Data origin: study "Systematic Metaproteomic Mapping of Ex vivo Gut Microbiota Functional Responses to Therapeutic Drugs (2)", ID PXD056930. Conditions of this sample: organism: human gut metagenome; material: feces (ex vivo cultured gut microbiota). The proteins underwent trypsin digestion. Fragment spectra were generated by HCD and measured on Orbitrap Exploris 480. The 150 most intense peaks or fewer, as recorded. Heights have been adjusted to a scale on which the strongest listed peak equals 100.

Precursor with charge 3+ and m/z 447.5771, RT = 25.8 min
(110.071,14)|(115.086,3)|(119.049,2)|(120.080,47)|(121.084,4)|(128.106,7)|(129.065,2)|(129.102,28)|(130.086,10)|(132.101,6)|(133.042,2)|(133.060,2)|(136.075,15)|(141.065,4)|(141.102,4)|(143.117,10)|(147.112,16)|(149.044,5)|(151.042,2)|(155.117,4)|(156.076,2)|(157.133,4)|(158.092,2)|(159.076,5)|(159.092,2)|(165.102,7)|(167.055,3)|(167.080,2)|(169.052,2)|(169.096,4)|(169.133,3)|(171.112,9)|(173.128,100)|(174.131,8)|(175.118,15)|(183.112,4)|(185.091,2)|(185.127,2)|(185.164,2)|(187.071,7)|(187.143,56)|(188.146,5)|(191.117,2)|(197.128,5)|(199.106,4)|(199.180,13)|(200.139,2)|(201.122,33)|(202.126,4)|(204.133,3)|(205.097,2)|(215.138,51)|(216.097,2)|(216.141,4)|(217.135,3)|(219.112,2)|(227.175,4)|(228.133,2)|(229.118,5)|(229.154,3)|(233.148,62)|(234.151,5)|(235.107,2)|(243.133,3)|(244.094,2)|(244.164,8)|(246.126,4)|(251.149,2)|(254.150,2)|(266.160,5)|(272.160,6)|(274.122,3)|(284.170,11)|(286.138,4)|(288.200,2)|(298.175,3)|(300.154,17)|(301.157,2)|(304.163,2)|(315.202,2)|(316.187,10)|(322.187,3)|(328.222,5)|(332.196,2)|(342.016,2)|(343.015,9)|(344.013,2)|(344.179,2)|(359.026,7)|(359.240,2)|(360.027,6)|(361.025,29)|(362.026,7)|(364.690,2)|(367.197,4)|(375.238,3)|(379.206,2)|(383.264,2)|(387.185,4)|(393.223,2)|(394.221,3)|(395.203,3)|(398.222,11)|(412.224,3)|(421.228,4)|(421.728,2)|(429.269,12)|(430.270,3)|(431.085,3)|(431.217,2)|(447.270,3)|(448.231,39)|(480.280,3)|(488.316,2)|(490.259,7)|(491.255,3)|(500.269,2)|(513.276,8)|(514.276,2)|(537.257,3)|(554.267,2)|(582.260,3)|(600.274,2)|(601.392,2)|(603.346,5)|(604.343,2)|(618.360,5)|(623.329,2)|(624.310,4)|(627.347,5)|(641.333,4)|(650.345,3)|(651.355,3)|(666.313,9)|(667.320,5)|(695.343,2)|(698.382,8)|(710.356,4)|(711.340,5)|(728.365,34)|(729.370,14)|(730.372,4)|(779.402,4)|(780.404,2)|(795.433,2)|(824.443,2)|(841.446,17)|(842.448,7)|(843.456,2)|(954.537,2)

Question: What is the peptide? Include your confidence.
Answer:
1) TVADIISQTQHK 0.99

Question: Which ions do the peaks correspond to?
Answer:
a2: 173.128
y6: 728.365
b2: 201.122
y1-H2O: 129.102
y7: 841.446
internal-ADI: 300.154
y1: 147.112
imm H: 110.071
y6 isotope: 729.370
y2: 284.170
y1-NH3: 130.086
a2 isotope: 174.131
a3: 244.164
y4: 513.276
y7 isotope: 842.448
b3: 272.160
y6-NH3: 711.340
y2-H2O: 266.160
b4: 387.185
y7++: 421.228
b2-H2O: 183.112
y6-H2O: 710.356
b2 isotope: 202.126
internal-VAD: 286.138
y5-NH3: 624.310
y5: 641.333
y6 2nd isotope: 730.372
y3: 412.224
y3-H2O: 394.221
y3-NH3: 395.203
b3-H2O: 254.150
internal-ADI isotope: 301.157
y8: 954.537
y6++: 364.690
y7 2nd isotope: 843.456
y7++ isotope: 421.728
y5-H2O: 623.329
y4 isotope: 514.276
b5: 500.269